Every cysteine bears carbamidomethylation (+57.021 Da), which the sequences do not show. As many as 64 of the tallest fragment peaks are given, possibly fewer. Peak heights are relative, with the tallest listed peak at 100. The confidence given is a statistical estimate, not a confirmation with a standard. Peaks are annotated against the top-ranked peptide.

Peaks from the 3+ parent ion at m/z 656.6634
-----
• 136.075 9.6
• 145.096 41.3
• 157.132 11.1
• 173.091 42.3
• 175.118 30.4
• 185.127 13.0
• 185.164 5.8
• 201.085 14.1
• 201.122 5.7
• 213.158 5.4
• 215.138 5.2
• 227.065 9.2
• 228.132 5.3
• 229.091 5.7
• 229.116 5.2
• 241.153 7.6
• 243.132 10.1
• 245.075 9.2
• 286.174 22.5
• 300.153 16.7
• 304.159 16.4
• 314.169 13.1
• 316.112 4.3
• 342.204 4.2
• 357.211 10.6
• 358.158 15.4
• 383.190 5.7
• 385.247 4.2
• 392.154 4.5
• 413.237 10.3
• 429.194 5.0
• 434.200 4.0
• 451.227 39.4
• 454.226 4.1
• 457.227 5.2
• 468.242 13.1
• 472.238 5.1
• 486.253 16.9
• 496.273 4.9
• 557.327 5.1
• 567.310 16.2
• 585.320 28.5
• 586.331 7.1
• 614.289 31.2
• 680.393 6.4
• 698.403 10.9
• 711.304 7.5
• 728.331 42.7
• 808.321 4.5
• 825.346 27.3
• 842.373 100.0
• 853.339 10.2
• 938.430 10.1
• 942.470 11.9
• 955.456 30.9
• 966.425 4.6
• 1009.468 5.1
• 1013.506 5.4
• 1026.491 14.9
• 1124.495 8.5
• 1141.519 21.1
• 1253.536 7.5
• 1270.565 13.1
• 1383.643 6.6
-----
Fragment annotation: no assignments
Assignment: not identified

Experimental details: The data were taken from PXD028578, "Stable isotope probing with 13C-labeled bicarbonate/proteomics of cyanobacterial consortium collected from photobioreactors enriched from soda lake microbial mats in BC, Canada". The sample material stems from Phormidium sp. OSCR. Recorded for this sample: material: cell pellet; treatment: 13C-bicarbonate (2% 13C); setting: stirred photobioreactor, 16:8 h light:dark. The proteins had been digested by trypsin. Setup: Q Exactive, HCD.